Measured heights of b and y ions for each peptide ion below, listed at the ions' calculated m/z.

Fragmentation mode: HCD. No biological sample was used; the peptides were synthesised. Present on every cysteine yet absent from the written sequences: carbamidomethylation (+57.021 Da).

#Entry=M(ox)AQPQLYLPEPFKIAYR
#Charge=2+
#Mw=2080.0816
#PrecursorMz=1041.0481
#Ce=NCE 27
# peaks
[175.119,9] [y1]
[219.080,12] [b2]
[347.138,40] [b3]
[409.219,8] [y3]
[522.303,9] [y4]
[572.250,9] [b5]
[685.334,21] [b6]
[848.397,22] [b7]
[867.983,87] [y14(2+)]
[894.520,19] [y7]
[932.012,16] [y15(2+)]
[961.481,33] [b8]
[1120.615,100] [y9]
[1233.699,37] [y10]
[1396.762,37] [y11]
[1509.846,14] [y12]
[1734.958,42] [y14]
$$$$

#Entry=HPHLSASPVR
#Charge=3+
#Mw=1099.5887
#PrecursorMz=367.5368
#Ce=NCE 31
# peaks
[175.119,62] [y1]
[186.124,38] [y3(2+)]
[186.593,10] [b3(2+)]
[229.640,6] [y4(2+)]
[235.119,100] [b2]
[243.135,14] [b4(2+)]
[274.187,20] [y2]
[286.651,57] [b5(2+)]
[322.169,19] [b6(2+)]
[371.240,92] [y3]
[372.178,68] [b3]
[433.746,10] [y8(2+)]
[458.272,67] [y4]
[482.272,12] [y9(2+)]
[485.262,8] [b4]
[529.309,59] [y5]
[616.341,91] [y6]
[729.425,24] [y7]
$$$$

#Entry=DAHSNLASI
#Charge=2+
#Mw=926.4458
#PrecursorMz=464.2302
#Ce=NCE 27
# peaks
[110.071,5] [Imm-H]
[132.102,52] [y1]
[187.071,1] [b2]
[219.134,100] [y2]
[263.106,1] [b5(2+)]
[290.171,2] [y3]
[319.648,5] [b6(2+)]
[324.130,14] [b3]
[355.167,4] [b7(2+)]
[398.683,5] [b8(2+)]
[411.162,9] [b4]
[525.205,28] [b5]
[638.289,82] [b6]
[709.326,65] [b7]
[796.358,22] [b8]
$$$$

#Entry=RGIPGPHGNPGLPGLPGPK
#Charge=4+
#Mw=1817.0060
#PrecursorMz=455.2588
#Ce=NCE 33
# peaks
[147.113,7] [y1]
[244.166,7] [y2]
[301.187,3] [y3]
[327.214,6] [b3]
[333.203,45] [y7(2+)]
[358.204,7] [b7(2+)]
[386.714,9] [b8(2+)]
[398.240,32] [y4]
[443.736,100] [b9(2+)]
[481.288,6] [b5]
[492.262,10] [b10(2+)]
[511.324,2] [y5]
[520.773,46] [b11(2+)]
[568.345,16] [y6]
[577.315,4] [b12(2+)]
[665.398,38] [y7]
[715.400,4] [b7]
[772.421,2] [b8]
[886.464,5] [b9]
[1040.538,2] [b11]
$$$$

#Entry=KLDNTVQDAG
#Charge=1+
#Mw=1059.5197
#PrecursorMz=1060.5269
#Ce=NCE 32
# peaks
[357.213,37] [b3]
[390.162,16] [y4]
[471.256,24] [b4]
[572.304,37] [b5]
[671.372,88] [b6]
[799.431,58] [b7]
[914.458,100] [b8]
[985.495,34] [b9]
$$$$

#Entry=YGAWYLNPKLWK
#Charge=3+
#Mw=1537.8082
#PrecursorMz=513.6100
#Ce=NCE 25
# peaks
[147.113,6] [y1]
[221.092,50] [b2]
[292.129,15] [b3]
[333.192,5] [y2]
[336.216,4] [y5(2+)]
[393.237,5] [y6(2+)]
[446.276,3] [y3]
[449.779,10] [y7(2+)]
[478.208,7] [b4]
[531.311,48] [y8(2+)]
[547.277,1] [b9(2+)]
[574.371,1] [y4]
[603.819,1] [b10(2+)]
[624.350,56] [y9(2+)]
[641.272,4] [b5]
[659.869,51] [y10(2+)]
[671.424,17] [y5]
[688.380,100] [y11(2+)]
[696.859,1] [b11(2+)]
[754.356,1] [b6]
[785.467,13] [y6]
[868.399,1] [b7]
[898.551,12] [y7]
[1061.614,8] [y8]
[1206.631,1] [b10]
[1247.693,1] [y9]
$$$$

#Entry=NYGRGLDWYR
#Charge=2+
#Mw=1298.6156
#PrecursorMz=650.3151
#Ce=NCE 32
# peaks
[175.119,52] [y1]
[278.114,9] [b2]
[338.182,6] [y2]
[491.236,7] [b4]
[511.762,7] [y8(2+)]
[524.262,96] [y3]
[593.294,7] [y9(2+)]
[639.289,7] [y4]
[776.369,100] [b7]
[809.394,23] [y6]
[962.448,17] [b8]
[1125.511,14] [b9]
$$$$

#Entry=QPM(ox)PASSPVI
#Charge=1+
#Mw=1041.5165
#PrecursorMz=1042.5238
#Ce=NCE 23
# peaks
[328.223,28] [y3]
[415.255,25] [y4]
[541.244,19] [b5]
[628.276,23] [b6]
[670.377,100] [y7]
[715.308,64] [b7]
[817.412,30] [y8]
[911.429,18] [b9]
$$$$

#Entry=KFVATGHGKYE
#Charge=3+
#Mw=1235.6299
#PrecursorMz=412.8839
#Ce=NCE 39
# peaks
[148.060,100] [y1]
[311.124,56] [y2]
[317.153,42] [y5(2+)]
[345.664,33] [y6(2+)]
[375.239,16] [b3]
[396.188,36] [y7(2+)]
[431.706,26] [y8(2+)]
[439.219,17] [y3]
[481.241,34] [y9(2+)]
[496.240,63] [y4]
[633.299,34] [y5]
[690.321,20] [y6]
[791.368,17] [y7]
[862.405,50] [y8]
$$$$

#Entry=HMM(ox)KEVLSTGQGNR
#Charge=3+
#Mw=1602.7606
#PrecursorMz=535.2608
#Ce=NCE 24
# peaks
[175.119,3] [y1]
[237.625,2] [y4(2+)]
[269.107,8] [b2]
[316.659,6] [y6(2+)]
[337.143,5] [b5(2+)]
[346.183,12] [y3]
[360.175,6] [y7(2+)]
[386.678,30] [b6(2+)]
[416.717,9] [y8(2+)]
[443.220,65] [b7(2+)]
[474.242,15] [y4]
[486.736,17] [b8(2+)]
[531.263,63] [y5]
[537.260,15] [b9(2+)]
[544.237,2] [b4]
[565.770,3] [b10(2+)]
[629.800,3] [b11(2+)]
[632.311,46] [y6]
[668.338,10] [y12(2+)]
[673.280,6] [b5]
[719.343,100] [y7]
[733.858,19] [y13(2+)]
[772.348,11] [b6]
[832.427,27] [y8]
[885.432,8] [b7]
[931.496,5] [y9]
$$$$

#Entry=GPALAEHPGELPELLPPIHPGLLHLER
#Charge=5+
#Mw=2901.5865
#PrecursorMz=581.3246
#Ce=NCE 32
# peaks
[155.081,11] [b2]
[175.119,4] [y1]
[226.119,12] [b3]
[277.656,3] [y4(2+)]
[304.162,1] [y2]
[334.198,1] [y5(2+)]
[339.203,4] [b4]
[357.873,1] [y9(3+)]
[390.740,1] [y6(2+)]
[395.568,1] [y10(3+)]
[410.240,2] [b5]
[415.711,1] [b9(2+)]
[419.251,1] [y7(2+)]
[427.919,5] [y11(3+)]
[460.270,46] [y12(3+)]
[467.777,12] [y8(2+)]
[480.233,3] [b10(2+)]
[497.965,1] [y13(3+)]
[536.307,9] [y9(2+)]
[539.282,1] [b6]
[554.305,5] [y4]
[585.301,4] [b12(2+)]
[592.849,1] [y10(2+)]
[611.024,1] [y16(3+)]
[641.375,19] [y11(2+)]
[649.822,15] [b13(2+)]
[667.389,2] [y5]
[676.341,4] [b7]
[689.901,100] [y12(2+)]
[706.364,4] [b14(2+)]
[708.381,1] [b21(3+)]
[746.443,3] [y13(2+)]
[762.906,1] [b15(2+)]
[773.394,1] [b8]
[780.473,1] [y6]
[802.985,1] [y14(2+)]
[830.416,1] [b9]
[837.494,2] [y7]
[867.507,1] [y15(2+)]
[916.033,1] [y16(2+)]
[934.547,20] [y8]
[959.458,4] [b10]
[1071.606,3] [y9]
[1072.542,10] [b11]
[1184.690,1] [y10]
[1281.743,1] [y11]
[1298.638,4] [b13]
[1378.795,1] [y12]
[1411.722,1] [b14]
$$$$

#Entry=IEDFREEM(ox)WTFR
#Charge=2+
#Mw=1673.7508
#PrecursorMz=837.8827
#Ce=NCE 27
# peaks
[175.119,13] [y1]
[243.134,5] [b2]
[322.187,5] [y2]
[358.161,4] [b3]
[585.772,3] [y8(2+)]
[609.314,3] [y4]
[659.306,100] [y9(2+)]
[661.330,4] [b5]
[716.819,21] [y10(2+)]
[756.350,9] [y5]
[790.373,2] [b6]
[885.392,4] [y6]
[919.416,7] [b7]
[1014.435,3] [y7]
[1252.530,3] [b9]
[1353.578,3] [b10]
[1500.646,3] [b11]
$$$$

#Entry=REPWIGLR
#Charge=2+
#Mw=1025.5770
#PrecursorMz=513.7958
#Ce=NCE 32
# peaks
[175.119,100] [y1]
[285.145,4] [b4(2+)]
[286.151,56] [b2]
[288.203,3] [y2]
[341.687,3] [b5(2+)]
[345.224,11] [y3]
[370.198,6] [b6(2+)]
[371.224,20] [y6(2+)]
[383.204,1] [b3]
[458.309,9] [y4]
[569.283,25] [b4]
[644.388,6] [y5]
[682.367,28] [b5]
[739.389,36] [b6]
[741.441,98] [y6]
[852.473,37] [b7]
[870.483,31] [y7]
$$$$

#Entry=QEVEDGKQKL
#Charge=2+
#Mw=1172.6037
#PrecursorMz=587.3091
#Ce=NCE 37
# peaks
[132.102,11] [y1]
[258.108,83] [b2]
[260.197,100] [y2]
[357.177,21] [b3]
[388.255,27] [y3]
[409.224,12] [y7(2+)]
[521.762,29] [b9(2+)]
[573.372,65] [y5]
[688.399,63] [y6]
[817.441,69] [y7]
[916.510,74] [y8]
$$$$